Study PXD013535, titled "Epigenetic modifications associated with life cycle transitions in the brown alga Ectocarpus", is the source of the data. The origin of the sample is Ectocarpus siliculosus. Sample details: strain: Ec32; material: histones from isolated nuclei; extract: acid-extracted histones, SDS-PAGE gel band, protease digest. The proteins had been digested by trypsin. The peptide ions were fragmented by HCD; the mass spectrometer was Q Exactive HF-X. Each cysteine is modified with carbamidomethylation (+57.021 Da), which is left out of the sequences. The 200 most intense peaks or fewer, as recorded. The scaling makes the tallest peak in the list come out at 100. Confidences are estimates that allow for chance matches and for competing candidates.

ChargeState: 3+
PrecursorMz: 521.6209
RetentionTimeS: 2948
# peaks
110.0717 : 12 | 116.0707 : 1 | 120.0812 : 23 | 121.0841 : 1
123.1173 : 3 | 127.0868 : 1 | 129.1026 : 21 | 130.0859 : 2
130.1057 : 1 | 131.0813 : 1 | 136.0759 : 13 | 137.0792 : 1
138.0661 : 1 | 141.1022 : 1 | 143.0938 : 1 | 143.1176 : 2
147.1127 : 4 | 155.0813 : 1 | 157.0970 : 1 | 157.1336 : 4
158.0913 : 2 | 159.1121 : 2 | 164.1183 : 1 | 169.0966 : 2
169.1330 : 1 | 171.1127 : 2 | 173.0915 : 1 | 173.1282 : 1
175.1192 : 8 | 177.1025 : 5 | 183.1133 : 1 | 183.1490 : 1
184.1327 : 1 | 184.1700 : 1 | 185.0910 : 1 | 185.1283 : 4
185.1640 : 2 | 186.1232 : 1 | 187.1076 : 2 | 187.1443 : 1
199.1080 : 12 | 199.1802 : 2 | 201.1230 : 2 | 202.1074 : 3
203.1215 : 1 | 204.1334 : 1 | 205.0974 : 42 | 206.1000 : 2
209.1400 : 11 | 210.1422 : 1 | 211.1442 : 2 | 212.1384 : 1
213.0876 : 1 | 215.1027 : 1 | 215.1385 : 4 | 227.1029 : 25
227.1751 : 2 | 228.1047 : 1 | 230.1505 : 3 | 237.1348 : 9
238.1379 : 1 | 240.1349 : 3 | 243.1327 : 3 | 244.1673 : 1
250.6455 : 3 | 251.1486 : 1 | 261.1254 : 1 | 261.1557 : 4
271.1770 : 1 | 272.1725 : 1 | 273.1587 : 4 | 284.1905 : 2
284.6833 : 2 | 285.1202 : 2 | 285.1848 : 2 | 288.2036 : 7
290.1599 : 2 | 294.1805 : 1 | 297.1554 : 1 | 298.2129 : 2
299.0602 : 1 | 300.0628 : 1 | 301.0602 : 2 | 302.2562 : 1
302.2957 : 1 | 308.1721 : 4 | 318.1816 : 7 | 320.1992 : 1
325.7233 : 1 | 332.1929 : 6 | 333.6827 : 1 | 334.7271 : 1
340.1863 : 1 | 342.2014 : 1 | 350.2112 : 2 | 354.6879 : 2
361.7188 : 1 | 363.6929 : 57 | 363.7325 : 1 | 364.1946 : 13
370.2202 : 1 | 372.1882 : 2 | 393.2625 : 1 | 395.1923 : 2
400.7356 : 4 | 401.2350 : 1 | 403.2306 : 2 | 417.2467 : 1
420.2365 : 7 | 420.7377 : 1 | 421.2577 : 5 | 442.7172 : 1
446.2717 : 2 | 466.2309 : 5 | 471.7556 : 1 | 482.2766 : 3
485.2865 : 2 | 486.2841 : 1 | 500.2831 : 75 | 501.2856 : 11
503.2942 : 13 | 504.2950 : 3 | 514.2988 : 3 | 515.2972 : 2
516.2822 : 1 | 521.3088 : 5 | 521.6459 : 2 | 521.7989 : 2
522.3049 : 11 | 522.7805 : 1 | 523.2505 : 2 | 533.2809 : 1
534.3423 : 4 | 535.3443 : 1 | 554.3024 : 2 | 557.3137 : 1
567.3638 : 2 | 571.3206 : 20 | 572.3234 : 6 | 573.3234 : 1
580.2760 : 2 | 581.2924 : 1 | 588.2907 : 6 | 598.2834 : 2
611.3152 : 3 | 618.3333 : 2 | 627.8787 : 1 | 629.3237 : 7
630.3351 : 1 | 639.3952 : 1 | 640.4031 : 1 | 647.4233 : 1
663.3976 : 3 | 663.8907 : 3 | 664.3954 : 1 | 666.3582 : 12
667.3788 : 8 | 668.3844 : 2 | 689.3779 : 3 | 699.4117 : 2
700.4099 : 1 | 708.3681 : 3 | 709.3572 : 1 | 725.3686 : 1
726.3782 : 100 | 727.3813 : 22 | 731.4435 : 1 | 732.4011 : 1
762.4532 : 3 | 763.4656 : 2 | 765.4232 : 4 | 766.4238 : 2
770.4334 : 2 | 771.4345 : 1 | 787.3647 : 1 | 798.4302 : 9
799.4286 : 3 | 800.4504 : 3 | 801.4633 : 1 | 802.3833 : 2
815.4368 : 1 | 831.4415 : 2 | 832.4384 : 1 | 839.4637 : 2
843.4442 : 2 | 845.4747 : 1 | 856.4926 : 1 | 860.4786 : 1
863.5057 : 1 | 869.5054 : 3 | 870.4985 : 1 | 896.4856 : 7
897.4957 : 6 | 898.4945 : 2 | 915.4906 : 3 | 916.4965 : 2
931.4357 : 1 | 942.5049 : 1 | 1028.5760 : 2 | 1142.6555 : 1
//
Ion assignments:
y1 +R	175.1192
y2 +I	288.2036
y4 +GT	446.2717
y5 +G	503.2942
y6 +Y	666.3582
y6(2+)	333.6827
y7 +V	765.4232
y13(2+)	732.4011
b3 +VNR	370.2202
b5 +PS	554.3024
b7 +IM	798.4302
y1-NH3	158.0913
y2-NH3	271.1770
y5-H2O	485.2865
b3-NH3(2+)	177.1025
b12-H2O(2+)	629.3237
a2	186.1232
a7	770.4334
immonium Y	136.0759
immonium Y M+1	137.0792
y5 M+1	504.2950
y7 M+1	766.4238
a7 M+1	771.4345
b7 M+1	799.4286
Suggested sequence: VNRPSIMVYGGTIR, 0.90
Elemental formula: C68H115N21O19S; Theoretical neutral mass: 1561.8399 Da; Precursor mass error: +0.6 ppm; Protein: Dihydroxy-acid dehydratase, N-termnial part (DAD, D7FUH0); Observed mass: 1561.841 Da; Order not shown by the fragments: N2-R3, P4-S5, I6-M7, G11-T12
Looks chimeric with: HVAILLDTKGPEIR, charge 3, m/z 521.31; its peaks: b2 237.1348, b3 308.1721, y3 417.2467, b4 421.2577, y4 514.2988, b5 534.3423, y5 571.3206, b6 647.4233, y6 699.4117, b7 762.4532, y8 915.4906, y9 1028.5760